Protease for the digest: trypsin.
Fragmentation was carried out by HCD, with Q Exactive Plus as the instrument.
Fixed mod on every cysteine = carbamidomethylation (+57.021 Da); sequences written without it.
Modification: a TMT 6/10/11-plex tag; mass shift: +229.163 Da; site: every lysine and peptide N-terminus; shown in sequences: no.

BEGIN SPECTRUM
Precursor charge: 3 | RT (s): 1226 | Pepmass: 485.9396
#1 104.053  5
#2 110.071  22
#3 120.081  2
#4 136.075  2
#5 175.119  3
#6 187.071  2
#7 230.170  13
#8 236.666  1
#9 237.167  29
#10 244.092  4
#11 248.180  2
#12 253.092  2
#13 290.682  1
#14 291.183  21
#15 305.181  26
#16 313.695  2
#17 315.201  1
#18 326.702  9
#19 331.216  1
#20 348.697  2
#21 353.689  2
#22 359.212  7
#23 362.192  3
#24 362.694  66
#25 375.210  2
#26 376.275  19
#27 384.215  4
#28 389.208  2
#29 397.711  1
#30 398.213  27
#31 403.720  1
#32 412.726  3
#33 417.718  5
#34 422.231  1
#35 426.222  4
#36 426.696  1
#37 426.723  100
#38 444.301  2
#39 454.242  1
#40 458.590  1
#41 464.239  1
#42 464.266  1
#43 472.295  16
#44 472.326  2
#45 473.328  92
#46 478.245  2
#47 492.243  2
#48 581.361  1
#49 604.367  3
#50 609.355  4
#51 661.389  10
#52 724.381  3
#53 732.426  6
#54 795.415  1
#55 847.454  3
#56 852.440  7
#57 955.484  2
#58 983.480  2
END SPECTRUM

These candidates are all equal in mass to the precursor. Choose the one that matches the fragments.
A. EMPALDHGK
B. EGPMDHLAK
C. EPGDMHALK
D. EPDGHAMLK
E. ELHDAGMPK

Option E, ELHDAGMPK. b and y ion matches: 2 for A, 2 for B, 2 for C, 2 for D and 19 for E.

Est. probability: 0.99
Ion assignments: 104.053 imm M | 110.071 imm H | 187.071 DA internal | 230.170 intact tag | 237.167 y2++ | 244.092 DAG internal | 253.092 HD internal | 305.181 b3++ | 331.216 a1 | 353.689 b4-H2O++ | 359.212 b1 | 362.694 b4++ | 376.275 y1 | 389.208 b5-H2O++ | 398.213 b5++ | 417.718 b6-H2O++ | 426.723 b6++ | 444.301 a2 | 472.295 b2 | 473.328 y2 | 492.243 b7++ | 581.361 a3 | 604.367 y3 | 609.355 b3 | 661.389 y4 | 724.381 b4 | 732.426 y5 | 795.415 b5 | 847.454 y6 | 852.440 b6 | 955.484 a7 | 983.480 b7